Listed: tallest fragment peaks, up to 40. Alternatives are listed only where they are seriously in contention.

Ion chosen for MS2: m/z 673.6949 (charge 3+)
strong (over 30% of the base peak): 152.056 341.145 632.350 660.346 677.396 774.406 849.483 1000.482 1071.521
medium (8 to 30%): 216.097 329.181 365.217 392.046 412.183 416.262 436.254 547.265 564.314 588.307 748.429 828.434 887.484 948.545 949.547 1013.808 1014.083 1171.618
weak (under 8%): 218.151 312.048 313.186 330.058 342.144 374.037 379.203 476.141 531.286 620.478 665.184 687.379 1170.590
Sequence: (fo)-RTFNIPAGDAVTALQAFAK [leaning, 75%]
Precursor neutral mass: 2018.063 Da
Assignments:
660.346  b5
849.483  y8
1071.521  b10
1000.482  b9
341.145  int(PAGD)
632.350  a5
677.396  y6
748.429  y7
547.265  b4
412.183  int(PAGDA)
564.314  y5
436.254  y4
365.217  y3
828.434  b7
948.545  y9
1170.590  b11
218.151  y2
379.203  b6++
313.186  int(ALQ)

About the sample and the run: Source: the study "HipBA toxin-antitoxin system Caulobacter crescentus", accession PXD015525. Source organism: Caulobacter vibrioides NA1000. Sample conditions: strain: NA1000; material: cells; genotype: wild type; time: exponential phase; medium: PYE; extract: SCX fraction, IMAC phosphopeptide enrichment. Enzyme used for proteolysis: trypsin. Instrument and fragmentation method: Q Exactive, HCD.